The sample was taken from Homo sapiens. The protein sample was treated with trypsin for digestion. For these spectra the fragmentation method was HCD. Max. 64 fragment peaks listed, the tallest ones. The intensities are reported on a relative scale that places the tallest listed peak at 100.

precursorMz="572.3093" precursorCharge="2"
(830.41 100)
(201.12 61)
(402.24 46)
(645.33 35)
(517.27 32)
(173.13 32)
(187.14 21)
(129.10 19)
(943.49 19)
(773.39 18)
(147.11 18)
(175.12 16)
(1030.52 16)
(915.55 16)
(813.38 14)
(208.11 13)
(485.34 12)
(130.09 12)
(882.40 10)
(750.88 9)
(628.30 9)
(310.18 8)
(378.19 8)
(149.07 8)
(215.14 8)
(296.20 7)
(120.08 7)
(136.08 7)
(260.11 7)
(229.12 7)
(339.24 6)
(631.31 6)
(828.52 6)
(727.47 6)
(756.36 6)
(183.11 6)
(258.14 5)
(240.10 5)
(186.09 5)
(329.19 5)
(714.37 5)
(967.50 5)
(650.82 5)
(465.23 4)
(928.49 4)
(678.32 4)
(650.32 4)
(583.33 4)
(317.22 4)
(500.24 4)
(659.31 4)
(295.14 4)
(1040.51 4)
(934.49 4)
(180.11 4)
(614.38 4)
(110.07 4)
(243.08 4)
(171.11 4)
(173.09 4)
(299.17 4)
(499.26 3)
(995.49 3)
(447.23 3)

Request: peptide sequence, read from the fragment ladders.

Neutral precursor mass: 1142.604 Da, from m/z 572.3093 at charge 2+.

Reading the y ions from the C-terminus, with water plus a proton (19.018) as the start:
y1 175.12: +156.10 = R
y(n) 402.24: +227.12 = tentatively A + R, or L/I + N, or Q + V, order unknown
y(n) 517.27: +115.03 = possibly D
y(n) 645.33: +128.06 = Q
y(n) 773.39: +128.06 = Q
y(n) 830.41: +57.02 = G
y(n) 943.49: +113.08 = L/I
y(n) 1030.52: +87.03 = S
From the final y ion to the full peptide (MH+): 113.09 = L/I

Sequence with mass gaps: LSLGQQ[115.03 Da][227.12 Da]R. Read L as L or I.

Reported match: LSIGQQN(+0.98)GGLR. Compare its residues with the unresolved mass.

Gap 115.03 -> N(+0.98) (115.027)
Gap 227.12 -> GGL (227.127)
Its calculated mass is 1142.604 Da, and the precursor gives 1142.604.

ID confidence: secure
Ion assignments: 175.12 y1; 402.24 y4; 517.27 y5; 645.33 y6; 773.39 y7; 830.41 y8; 943.49 y9; 1030.52 y10; 201.12 b2; 500.24 y5-NH3; 628.30 y6-NH3; 756.36 y7-NH3; 813.38 y8-NH3; 183.11 b2-H2O; 296.20 b3-H2O; 173.13 a2; 171.11 int. IG; 186.09 int. GQ; 258.14 int. SIG; 299.17 int. IGQ